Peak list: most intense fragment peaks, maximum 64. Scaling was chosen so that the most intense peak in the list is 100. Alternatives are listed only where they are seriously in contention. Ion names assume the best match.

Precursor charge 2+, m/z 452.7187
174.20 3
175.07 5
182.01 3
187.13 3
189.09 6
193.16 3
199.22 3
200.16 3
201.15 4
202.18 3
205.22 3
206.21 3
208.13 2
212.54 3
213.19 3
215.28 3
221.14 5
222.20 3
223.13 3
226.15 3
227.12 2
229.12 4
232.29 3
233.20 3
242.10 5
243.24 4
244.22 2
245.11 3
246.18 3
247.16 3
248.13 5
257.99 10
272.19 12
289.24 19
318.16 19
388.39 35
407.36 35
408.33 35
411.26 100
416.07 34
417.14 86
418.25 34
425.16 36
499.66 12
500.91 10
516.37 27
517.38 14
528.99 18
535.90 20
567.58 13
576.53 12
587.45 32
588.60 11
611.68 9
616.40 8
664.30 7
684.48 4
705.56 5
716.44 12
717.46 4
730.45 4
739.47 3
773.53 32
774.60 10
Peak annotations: 289.24 y2 | 388.39 y3 | 516.37 y4 | 587.45 y5 | 716.44 y6 | 773.53 y7 | 189.09 b2 | 318.16 b3 | 616.40 b6 | 730.45 b7 | 272.19 y2-NH3 | 588.60 y5 iso1 | 717.46 y6 iso1 | 774.60 y7 iso1
Best hit: MGEAQVNR - 99%
Modifications: none
Elemental formula: C35H61N13O13S
Monoisotopic mass: 903.4233 Da
Backbone bonds with an ion: 7 of 7
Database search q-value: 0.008
Precursor neutral mass: 903.423 Da
Order not fixed by the main ion series: none

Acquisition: Taxon: Arabidopsis thaliana. Peptides were generated by digestion with trypsin. MS used: LTQ Orbitrap Velos. MS2 resolution: low (0.5 m/z tolerance).